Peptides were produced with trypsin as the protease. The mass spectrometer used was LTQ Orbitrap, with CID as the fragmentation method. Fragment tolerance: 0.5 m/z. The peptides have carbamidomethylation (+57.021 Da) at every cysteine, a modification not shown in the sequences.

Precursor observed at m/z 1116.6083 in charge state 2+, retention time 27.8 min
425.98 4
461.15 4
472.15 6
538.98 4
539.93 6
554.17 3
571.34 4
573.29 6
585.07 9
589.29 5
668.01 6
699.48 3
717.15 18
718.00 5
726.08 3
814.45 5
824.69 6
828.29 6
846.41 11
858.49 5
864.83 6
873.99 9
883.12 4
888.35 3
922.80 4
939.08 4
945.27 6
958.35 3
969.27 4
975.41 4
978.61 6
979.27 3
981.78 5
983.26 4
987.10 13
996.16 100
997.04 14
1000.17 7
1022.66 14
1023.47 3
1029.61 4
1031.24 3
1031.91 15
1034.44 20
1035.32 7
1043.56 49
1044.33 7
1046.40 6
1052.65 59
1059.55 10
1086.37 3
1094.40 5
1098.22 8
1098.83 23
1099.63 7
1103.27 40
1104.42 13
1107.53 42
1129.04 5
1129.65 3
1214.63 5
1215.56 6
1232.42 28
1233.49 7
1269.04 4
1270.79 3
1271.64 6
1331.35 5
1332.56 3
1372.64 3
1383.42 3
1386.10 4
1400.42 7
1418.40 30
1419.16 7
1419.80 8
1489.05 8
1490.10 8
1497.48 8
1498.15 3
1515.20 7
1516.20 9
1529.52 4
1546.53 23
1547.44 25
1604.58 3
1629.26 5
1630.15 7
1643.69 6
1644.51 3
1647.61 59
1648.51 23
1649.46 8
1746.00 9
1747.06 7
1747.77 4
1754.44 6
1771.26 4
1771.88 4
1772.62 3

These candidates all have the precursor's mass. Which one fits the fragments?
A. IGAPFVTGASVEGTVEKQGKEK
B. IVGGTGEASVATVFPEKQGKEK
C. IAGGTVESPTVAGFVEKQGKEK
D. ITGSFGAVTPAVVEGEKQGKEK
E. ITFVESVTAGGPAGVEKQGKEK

A fits best.

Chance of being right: 99%
Peak annotations:
461.15: y4
585.07: b6
717.15: y6
718.00: y6 iso1
828.29: y7-H2O
846.41: y7
873.99: y17++
945.27: y8
996.16: y19++
1031.91: y20++
1034.44: b21-H2O++
1043.56: b21++
1046.40: y9
1086.37: y10-NH3
1103.27: y10
1104.42: y10 iso1
1107.53: parent-H2O++
1232.42: y11
1233.49: y11 iso1
1400.42: y13-H2O
1418.40: y13
1497.48: b16-H2O
1529.52: y15-NH3
1546.53: y15
1547.44: y15 iso1
1643.69: b17
1644.51: b17 iso1
1647.61: y16
1648.51: y16 iso1